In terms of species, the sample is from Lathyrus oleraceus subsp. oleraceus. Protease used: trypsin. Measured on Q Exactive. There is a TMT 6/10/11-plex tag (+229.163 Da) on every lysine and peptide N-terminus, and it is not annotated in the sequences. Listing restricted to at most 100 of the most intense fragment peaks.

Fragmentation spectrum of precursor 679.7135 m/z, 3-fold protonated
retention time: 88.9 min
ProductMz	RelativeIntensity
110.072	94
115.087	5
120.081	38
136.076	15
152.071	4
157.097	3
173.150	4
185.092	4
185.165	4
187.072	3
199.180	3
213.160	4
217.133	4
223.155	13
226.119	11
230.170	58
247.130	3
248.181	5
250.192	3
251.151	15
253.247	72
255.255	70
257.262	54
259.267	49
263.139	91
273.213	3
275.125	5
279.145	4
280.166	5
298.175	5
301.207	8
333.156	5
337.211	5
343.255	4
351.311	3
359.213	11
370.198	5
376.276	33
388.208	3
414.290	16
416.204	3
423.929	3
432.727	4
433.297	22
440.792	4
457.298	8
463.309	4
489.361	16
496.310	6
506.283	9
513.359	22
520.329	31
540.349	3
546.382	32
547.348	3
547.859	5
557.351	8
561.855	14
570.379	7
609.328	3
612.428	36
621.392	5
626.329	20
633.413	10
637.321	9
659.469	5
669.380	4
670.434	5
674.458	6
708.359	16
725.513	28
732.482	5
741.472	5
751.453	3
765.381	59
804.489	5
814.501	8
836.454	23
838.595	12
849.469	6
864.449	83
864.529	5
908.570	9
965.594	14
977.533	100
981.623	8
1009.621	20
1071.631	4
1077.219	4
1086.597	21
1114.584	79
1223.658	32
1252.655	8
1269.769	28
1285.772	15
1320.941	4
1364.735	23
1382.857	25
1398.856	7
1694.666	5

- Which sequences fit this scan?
  EFMAGVLHHLPSILPF (99%)

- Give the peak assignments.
  977.533 -> b7; 110.072 -> imm H; 263.139 -> y2; 864.449 -> b6; 1114.584 -> b8; 765.381 -> b5; 230.170 -> whole tag; 120.081 -> imm F; 1364.735 -> b10; 836.454 -> a6; 1086.597 -> a8; 626.329 -> b9++; 708.359 -> b4; 359.213 -> b1; 506.283 -> b2; 637.321 -> b3; 280.166 -> int(LPS-H2O); 298.175 -> int(LPS); 609.328 -> a3; 388.208 -> int(LHH)

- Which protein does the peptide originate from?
  GS catalytic domain-containing protein (KIW84_062061, A0A9D4W628, Pisum sativum), residues 679 to 694 (shared; other genes: 2).

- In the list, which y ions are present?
  y2.